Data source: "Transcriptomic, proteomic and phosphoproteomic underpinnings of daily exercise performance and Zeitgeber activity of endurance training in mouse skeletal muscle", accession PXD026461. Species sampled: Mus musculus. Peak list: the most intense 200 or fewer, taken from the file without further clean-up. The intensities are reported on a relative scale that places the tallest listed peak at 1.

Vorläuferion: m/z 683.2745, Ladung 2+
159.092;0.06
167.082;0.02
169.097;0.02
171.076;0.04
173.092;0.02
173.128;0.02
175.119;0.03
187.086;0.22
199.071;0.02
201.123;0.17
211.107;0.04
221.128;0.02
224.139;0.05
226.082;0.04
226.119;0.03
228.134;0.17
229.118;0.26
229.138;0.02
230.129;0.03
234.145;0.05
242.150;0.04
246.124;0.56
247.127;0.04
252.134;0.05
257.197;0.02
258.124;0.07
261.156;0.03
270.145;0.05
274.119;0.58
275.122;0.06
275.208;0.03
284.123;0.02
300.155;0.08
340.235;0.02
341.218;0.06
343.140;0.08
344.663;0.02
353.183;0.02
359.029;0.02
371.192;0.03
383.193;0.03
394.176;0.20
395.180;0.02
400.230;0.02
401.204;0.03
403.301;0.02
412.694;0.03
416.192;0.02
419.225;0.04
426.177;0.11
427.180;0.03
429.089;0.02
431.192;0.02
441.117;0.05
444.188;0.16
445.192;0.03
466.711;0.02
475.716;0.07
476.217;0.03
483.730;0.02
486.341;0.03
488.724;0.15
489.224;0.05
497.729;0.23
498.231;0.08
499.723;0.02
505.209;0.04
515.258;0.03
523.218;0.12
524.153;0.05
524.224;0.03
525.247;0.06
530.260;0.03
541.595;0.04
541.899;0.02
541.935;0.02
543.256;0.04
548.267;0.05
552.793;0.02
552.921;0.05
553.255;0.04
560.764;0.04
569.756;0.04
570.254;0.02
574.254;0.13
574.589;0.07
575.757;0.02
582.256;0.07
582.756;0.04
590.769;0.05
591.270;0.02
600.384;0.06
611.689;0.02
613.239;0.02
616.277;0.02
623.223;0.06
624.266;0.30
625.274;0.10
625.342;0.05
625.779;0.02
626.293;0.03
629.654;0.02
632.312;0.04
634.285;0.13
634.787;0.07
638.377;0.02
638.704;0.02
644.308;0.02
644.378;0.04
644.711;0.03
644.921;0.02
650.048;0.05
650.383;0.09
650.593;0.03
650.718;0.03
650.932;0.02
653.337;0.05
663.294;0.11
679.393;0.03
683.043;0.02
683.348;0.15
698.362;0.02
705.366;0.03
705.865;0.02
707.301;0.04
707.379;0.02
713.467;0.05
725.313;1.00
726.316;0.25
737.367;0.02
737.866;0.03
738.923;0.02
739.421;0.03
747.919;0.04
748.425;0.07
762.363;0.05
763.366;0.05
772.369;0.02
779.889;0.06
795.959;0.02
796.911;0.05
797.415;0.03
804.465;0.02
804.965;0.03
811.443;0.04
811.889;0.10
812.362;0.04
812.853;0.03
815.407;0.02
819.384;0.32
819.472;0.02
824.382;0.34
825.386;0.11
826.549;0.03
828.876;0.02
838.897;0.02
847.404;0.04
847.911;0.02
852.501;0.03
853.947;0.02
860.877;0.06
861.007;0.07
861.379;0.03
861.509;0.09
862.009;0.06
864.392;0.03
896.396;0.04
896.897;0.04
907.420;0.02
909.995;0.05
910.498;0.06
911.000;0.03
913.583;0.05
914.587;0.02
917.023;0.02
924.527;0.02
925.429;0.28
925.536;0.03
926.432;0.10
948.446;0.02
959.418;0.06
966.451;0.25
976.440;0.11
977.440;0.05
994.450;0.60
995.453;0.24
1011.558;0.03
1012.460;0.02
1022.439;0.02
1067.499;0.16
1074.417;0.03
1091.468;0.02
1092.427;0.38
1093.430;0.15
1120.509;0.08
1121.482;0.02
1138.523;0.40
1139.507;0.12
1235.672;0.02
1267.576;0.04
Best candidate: SWS[+79.9663]TVTTEC[+57.0215]SK - 99%
Monoisotopic mass: 1364.5319 Da
Precursor mass error: +1.8 ppm
Explained intensity: 48%
Bond coverage: 8 of 10
From protein: Titin (Ttn, A2ASS6)
Protein's organism: Mus musculus
Residues the ladder does not order: S1-W2, S10-K11
Ions assigned: 234.145 y2, 394.176 y3, 523.218 y4, 624.266 y5, 725.313 y6, 824.382 y7, 412.694 y7^2, 925.429 y8, 1092.427 y9, 274.119 b2, 441.117 b3, 505.209 y4-H2O, 707.301 y6-H2O, 907.420 y8-H2O, 994.450 y9-H3PO4, 1074.417 y9-H2O, 497.729 y9-H3PO4^2, 590.769 y10-H3PO4^2, 343.140 b3-H3PO4, 444.188 b4-H3PO4, 524.153 b4-H2O, 543.256 b5-H3PO4, 623.223 b5-H2O, 644.308 b6-H3PO4, 246.124 a2, 634.285 parent-H3PO4^2, 173.128 internal-TV-CO, 201.123 internal-TV, 159.092 immonium W, 247.127 a2 M+1, 275.122 b2 M+1, 395.180 y3 M+1, 445.192 b4-H3PO4 M+1, 498.231 y9-H3PO4^2 M+1, 524.224 y4 M+1, 591.270 y10-H3PO4^2 M+1, 625.274 y5 M+1, 634.787 parent-H3PO4^2 M+1, 726.316 y6 M+1, 825.386 y7 M+1, 926.432 y8 M+1, 995.453 y9-H3PO4 M+1, 1093.430 y9 M+1